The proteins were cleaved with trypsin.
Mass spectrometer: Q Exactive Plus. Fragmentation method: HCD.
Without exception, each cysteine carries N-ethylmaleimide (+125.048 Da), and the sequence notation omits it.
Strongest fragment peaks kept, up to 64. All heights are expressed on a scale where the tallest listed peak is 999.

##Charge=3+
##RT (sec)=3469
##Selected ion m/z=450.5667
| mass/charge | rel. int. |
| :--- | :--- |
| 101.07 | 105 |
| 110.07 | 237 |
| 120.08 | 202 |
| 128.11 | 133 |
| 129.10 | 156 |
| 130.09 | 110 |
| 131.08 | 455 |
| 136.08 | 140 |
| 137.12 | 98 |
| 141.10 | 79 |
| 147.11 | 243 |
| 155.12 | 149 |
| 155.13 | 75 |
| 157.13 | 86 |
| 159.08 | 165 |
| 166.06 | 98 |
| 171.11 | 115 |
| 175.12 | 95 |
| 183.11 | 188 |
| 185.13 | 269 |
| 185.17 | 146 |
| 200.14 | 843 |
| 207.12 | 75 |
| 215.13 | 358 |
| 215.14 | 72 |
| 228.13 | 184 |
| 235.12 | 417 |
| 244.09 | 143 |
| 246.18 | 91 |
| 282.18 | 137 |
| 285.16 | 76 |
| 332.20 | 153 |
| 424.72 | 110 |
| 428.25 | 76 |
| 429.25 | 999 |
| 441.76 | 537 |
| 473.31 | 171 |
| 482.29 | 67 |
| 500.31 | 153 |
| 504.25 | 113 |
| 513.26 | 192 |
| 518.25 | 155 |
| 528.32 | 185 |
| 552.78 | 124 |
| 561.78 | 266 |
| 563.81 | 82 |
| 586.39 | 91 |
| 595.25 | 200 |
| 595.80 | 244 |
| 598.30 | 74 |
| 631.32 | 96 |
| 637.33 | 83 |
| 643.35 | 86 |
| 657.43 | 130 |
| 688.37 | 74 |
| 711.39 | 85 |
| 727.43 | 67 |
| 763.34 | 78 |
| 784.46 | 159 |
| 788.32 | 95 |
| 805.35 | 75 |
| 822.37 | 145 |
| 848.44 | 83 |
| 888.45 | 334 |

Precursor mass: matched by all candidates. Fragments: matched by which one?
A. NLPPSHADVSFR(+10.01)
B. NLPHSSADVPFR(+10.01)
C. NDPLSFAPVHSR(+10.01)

Result: B, NLPHSSADVPFR(+10.01).

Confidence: 99%
Peak assignments: 185.13: y1, 332.20: y2, 429.25: y3, 215.13: y3++, 528.32: y4, 643.35: y5, 888.45: y8, 513.26: y9++, 561.78: y10++, 228.13: b2, 822.37: b8, 504.25: y9-H2O++, 552.78: y10-H2O++, 805.35: b8-NH3, 200.14: a2, 131.08: int(SA-CO), 159.08: int(SA), 207.12: int(PH-CO), 235.12: int(PH), 595.25: int(PHSSAD), 110.07: imm H, 120.08: imm F